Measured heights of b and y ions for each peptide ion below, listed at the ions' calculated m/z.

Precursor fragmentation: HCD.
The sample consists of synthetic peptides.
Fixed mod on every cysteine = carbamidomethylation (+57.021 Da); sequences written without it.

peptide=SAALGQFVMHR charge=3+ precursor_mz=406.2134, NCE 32
{156.59, 1} = y2++
{159.08, 89} = b2
{175.12, 44} = y1
{222.11, 3} = y3++
{230.11, 29} = b3
{271.65, 3} = y4++
{312.18, 34} = y2
{343.20, 3} = b4
{345.18, 9} = y5++
{409.21, 3} = y6++
{437.72, 29} = y7++
{443.22, 90} = y3
{494.26, 14} = y8++
{521.76, 1} = b10++
{528.28, 2} = b6
{529.78, 6} = y9++
{542.29, 76} = y4
{565.30, 1} = y10++
{675.35, 1} = b7
{689.36, 100} = y5
{817.41, 12} = y6
{874.44, 76} = y7
{987.52, 3} = y8

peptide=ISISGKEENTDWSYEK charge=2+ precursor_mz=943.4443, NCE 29
{147.11, 41} = y1
{201.12, 43} = b2
{276.16, 24} = y2
{439.22, 37} = y3
{526.25, 100} = y4
{712.33, 80} = y5
{715.40, 28} = b7
{743.33, 25} = y12++
{786.84, 94} = y13++
{843.39, 92} = y14++
{886.90, 68} = y15++
{1171.49, 73} = y9
{1174.56, 37} = b11
{1300.53, 73} = y10
{1485.65, 28} = y12
{1572.68, 37} = y13

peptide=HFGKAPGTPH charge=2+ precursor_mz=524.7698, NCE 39
{156.08, 64} = y1
{253.13, 100} = y2
{285.13, 69} = b2
{319.67, 3} = b6++
{342.16, 5} = b3
{348.18, 1} = b7++
{354.18, 3} = y3
{382.71, 1} = y8++
{398.71, 1} = b8++
{411.20, 2} = y4
{447.24, 2} = b9++
{456.24, 1} = y9++
{470.25, 7} = b4
{508.25, 36} = y5
{541.29, 8} = b5
{579.29, 10} = y6
{638.34, 2} = b6
{695.36, 2} = b7
{707.38, 2} = y7
{764.40, 9} = y8
{796.41, 6} = b8
{893.46, 3} = b9
{911.47, 6} = y9

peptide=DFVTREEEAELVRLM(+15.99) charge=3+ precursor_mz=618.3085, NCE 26
{166.05, 18} = y1
{263.10, 41} = b2
{324.20, 10} = y5++
{362.17, 9} = b3
{388.72, 3} = y6++
{424.24, 5} = y7++
{435.24, 27} = y3
{503.73, 23} = b8++
{534.31, 72} = y4
{539.25, 17} = b9++
{603.77, 18} = b10++
{619.32, 3} = b5
{647.39, 55} = y5
{695.85, 6} = y11++
{709.84, 8} = b12++
{746.38, 61} = y12++
{776.43, 28} = y6
{787.89, 20} = b13++
{795.91, 100} = y13++
{844.44, 11} = b14++
{847.47, 14} = y7
{877.41, 8} = b7
{1006.45, 16} = b8
{1077.48, 13} = b9
{1206.53, 14} = b10

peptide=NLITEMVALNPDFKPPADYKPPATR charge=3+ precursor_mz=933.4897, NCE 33
{175.12, 21} = y1
{228.13, 72} = b2
{271.16, 2} = y5++
{276.17, 14} = y2
{341.22, 47} = b3
{442.27, 9} = b4
{444.26, 4} = y4
{541.31, 50} = y5
{558.30, 6} = y10++
{571.31, 6} = b5
{606.82, 56} = y11++
{669.40, 2} = y6
{670.87, 7} = y12++
{702.35, 9} = b6
{744.40, 9} = y13++
{801.42, 4} = b7
{832.47, 28} = y7
{842.44, 3} = b15++
{850.44, 29} = y15++
{872.45, 5} = b8
{907.47, 18} = y16++
{947.49, 5} = y8
{964.01, 9} = y17++
{999.53, 19} = y18++
{1049.06, 13} = y19++
{1114.58, 12} = y20++
{1115.58, 19} = y10
{1179.10, 6} = y21++
{1212.64, 100} = y11
{1229.63, 27} = y22++
{1286.17, 8} = y23++
{1340.73, 7} = y12
{1487.80, 6} = y13
{1699.88, 10} = y15

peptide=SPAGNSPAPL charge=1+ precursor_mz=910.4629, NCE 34
{132.10, 1} = y1
{185.09, 11} = b2
{229.15, 100} = y2
{256.13, 16} = b3
{300.19, 7} = y3
{313.15, 8} = b4
{397.24, 19} = y4
{427.19, 28} = b5
{484.28, 8} = y5
{514.23, 33} = b6
{598.32, 1} = y6
{611.28, 5} = b7
{655.34, 1} = y7
{682.32, 15} = b8
{726.38, 1} = y8
{779.37, 1} = b9
{823.43, 2} = y9

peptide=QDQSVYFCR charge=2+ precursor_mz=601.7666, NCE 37
{175.12, 27} = y1
{244.09, 24} = b2
{323.14, 1} = y4++
{335.15, 19} = y2
{372.15, 5} = b3
{459.18, 1} = b4
{482.22, 40} = y3
{645.28, 100} = y4
{744.35, 33} = y5
{831.38, 50} = y6
{959.44, 25} = y7
{1074.47, 11} = y8

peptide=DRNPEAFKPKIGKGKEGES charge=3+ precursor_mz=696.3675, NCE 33
{106.05, 2} = y1
{235.09, 2} = y2
{272.14, 7} = b2
{306.64, 4} = b5++
{342.16, 2} = b6++
{386.18, 15} = b3
{421.16, 3} = y4
{452.74, 4} = y9++
{479.74, 1} = b8++
{483.23, 1} = b4
{516.79, 8} = y10++
{528.27, 20} = b9++
{549.25, 5} = y5
{565.31, 100} = y11++
{592.31, 22} = b10++
{606.27, 18} = y6
{612.27, 23} = b5
{629.36, 12} = y12++
{648.86, 22} = b11++
{677.37, 7} = b12++
{683.31, 39} = b6
{702.90, 3} = y13++
{734.37, 10} = y7
{738.41, 6} = y14++
{741.41, 10} = b13++
{769.93, 3} = b14++
{791.39, 46} = y8
{830.38, 74} = b7
{833.97, 13} = b15++
{851.46, 7} = y16++
{898.49, 5} = b16++
{904.47, 34} = y9
{908.48, 5} = y17++
{927.01, 3} = b17++
{958.47, 87} = b8
{1032.57, 10} = y10
{1129.62, 42} = y11

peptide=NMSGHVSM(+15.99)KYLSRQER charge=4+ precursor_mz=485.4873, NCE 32
{175.12, 9} = y1
{246.09, 7} = b2
{264.11, 4} = b5++
{317.84, 1} = y7+++
{338.18, 3} = y5++
{394.72, 11} = y6++
{409.55, 4} = y9+++
{432.22, 2} = y3
{438.56, 6} = y10+++
{471.58, 5} = y11+++
{476.25, 30} = y7++
{517.27, 32} = y12+++
{536.28, 27} = y13+++
{540.30, 12} = y8++
{565.29, 100} = y14+++
{608.97, 21} = y15+++
{613.82, 7} = y9++
{657.34, 38} = y10++
{706.87, 28} = y11++
{775.40, 2} = y12++
{803.91, 2} = y13++
{847.43, 3} = y14++

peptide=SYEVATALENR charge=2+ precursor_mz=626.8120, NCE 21
{175.12, 2} = y1
{251.10, 50} = b2
{289.16, 11} = y2
{352.19, 1} = y6++
{380.15, 76} = b3
{387.71, 1} = y7++
{418.20, 25} = y3
{437.24, 1} = y8++
{479.21, 41} = b4
{501.76, 16} = y9++
{531.29, 41} = y4
{550.25, 29} = b5
{583.30, 3} = y10++
{602.33, 41} = y5
{651.30, 12} = b6
{703.37, 76} = y6
{722.34, 8} = b7
{774.41, 100} = y7
{835.42, 6} = b8
{873.48, 47} = y8
{964.46, 2} = b9
{1002.52, 35} = y9
{1078.51, 1} = b10

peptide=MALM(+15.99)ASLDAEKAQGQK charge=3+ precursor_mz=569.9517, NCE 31
{147.11, 46} = y1
{203.08, 65} = b2
{275.17, 7} = y2
{316.17, 19} = b3
{330.20, 6} = y6++
{332.19, 8} = y3
{430.24, 16} = y8++
{460.25, 7} = y4
{463.20, 5} = b4
{487.75, 5} = y9++
{531.29, 23} = y5
{544.29, 16} = y10++
{587.81, 28} = y11++
{623.33, 85} = y12++
{696.84, 100} = y13++
{753.39, 67} = y14++
{788.43, 10} = y7
{788.90, 45} = y15++
{859.46, 12} = y8
{974.49, 21} = y9
{1087.57, 9} = y10
{1174.61, 12} = y11
{1245.64, 13} = y12

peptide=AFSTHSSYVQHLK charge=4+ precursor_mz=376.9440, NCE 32
{147.11, 50} = y1
{199.13, 8} = y3++
{219.11, 22} = b2
{260.20, 68} = y2
{263.16, 2} = y4++
{312.70, 9} = y5++
{359.66, 1} = b7++
{366.86, 15} = y9+++
{394.23, 8} = y6++
{397.26, 100} = y3
{400.54, 6} = y10+++
{407.19, 5} = b4
{429.55, 6} = y11+++
{437.74, 5} = y7++
{481.26, 7} = y8++
{525.31, 62} = y4
{549.79, 37} = y9++
{600.31, 7} = y10++
{624.38, 50} = y5
{631.28, 1} = b6
{643.83, 13} = y11++
{718.32, 1} = b7
{787.45, 17} = y6
{874.48, 17} = y7
{961.51, 38} = y8
{1098.57, 1} = y9

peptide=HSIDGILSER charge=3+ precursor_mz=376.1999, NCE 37
{175.12, 92} = y1
{225.10, 65} = b2
{304.16, 16} = y2
{338.18, 10} = b3
{391.19, 100} = y3
{453.21, 11} = b4
{504.28, 75} = y4
{510.23, 30} = b5

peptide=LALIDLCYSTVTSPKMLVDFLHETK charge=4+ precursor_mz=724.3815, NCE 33
{147.11, 5} = y1
{185.13, 100} = b2
{248.16, 10} = y2
{298.21, 65} = b3
{377.20, 7} = y3
{387.71, 3} = y6++
{411.30, 6} = b4
{445.22, 3} = y7++
{494.76, 2} = y8++
{514.26, 19} = y4
{526.32, 12} = b5
{549.29, 1} = y14+++
{616.82, 1} = y10++
{627.35, 7} = y5
{639.41, 2} = b6
{645.01, 2} = y17+++
{680.87, 2} = y11++
{729.39, 15} = y12++
{752.71, 11} = y19+++
{772.91, 8} = y13++
{774.41, 14} = y6
{790.40, 2} = y20+++
{799.44, 2} = b7
{823.43, 22} = y14++
{828.74, 1} = y21+++
{866.44, 2} = y22+++
{872.97, 13} = y15++
{889.44, 13} = y7
{923.49, 22} = y16++
{967.01, 49} = y17++
{988.51, 8} = y8
{1048.54, 45} = y18++
{1049.53, 33} = b9
{1101.59, 6} = y9
{1128.56, 33} = y19++
{1185.10, 7} = y20++
{1232.63, 5} = y10
{1242.61, 19} = y21++
{1299.15, 1} = y22++
{1360.73, 1} = y11
{1457.78, 6} = y12
{1544.81, 3} = y13
{1645.86, 3} = y14